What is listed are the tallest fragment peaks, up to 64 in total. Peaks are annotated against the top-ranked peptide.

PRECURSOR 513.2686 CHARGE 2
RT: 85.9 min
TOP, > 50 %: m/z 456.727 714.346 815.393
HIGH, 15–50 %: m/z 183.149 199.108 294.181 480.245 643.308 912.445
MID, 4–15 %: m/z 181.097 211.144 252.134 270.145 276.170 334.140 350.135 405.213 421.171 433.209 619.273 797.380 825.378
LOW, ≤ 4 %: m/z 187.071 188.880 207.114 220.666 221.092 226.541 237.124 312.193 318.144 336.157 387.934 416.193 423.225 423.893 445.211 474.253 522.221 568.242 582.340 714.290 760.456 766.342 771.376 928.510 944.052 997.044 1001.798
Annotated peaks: 181.097 (internal PT-H2O), 183.149 (a2), 187.071 (internal GE), 199.108 (internal PT), 211.144 (b2), 221.092 (internal YG), 252.134 (internal PTA-H2O), 270.145 (internal PTA), 276.170 (y2-H2O), 294.181 (y2), 312.193 (b3), 318.144 (internal TAY-H2O), 334.140 (internal GEF), 336.157 (internal TAY), 350.135 (internal YGE), 405.213 (y3-H2O), 421.171 (internal AYGE), 423.225 (y3), 433.209 (internal PTAY), 456.727 (y8²⁺), 480.245 (y4), 619.273 (internal PTAYGE), 643.308 (y5), 714.346 (y6), 797.380 (y7-H2O), 815.393 (y7), 912.445 (y8)
Proposed peptides: {"LPTAYGEFK": "99%"}
Modified residues: none | Molecular formula: C49H72N10O14 | Monoisotopic mass: 1024.5229 Da | Mass error: -0.3 ppm | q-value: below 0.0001 | Protein match: Riboflavin biosynthesis protein RibBA (ribBA, Q8KC35) | Taxon: Chlorobaculum tepidum | Stretches of unproven order: F8-K9

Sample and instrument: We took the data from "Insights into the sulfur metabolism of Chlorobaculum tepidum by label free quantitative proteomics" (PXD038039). Sample organism: Chlorobaculum tepidum TLS. Recorded for this sample: material: whole cell lysate; time: 20 hours post incubation. Digestion enzyme: trypsin. Peptides were fragmented with HCD.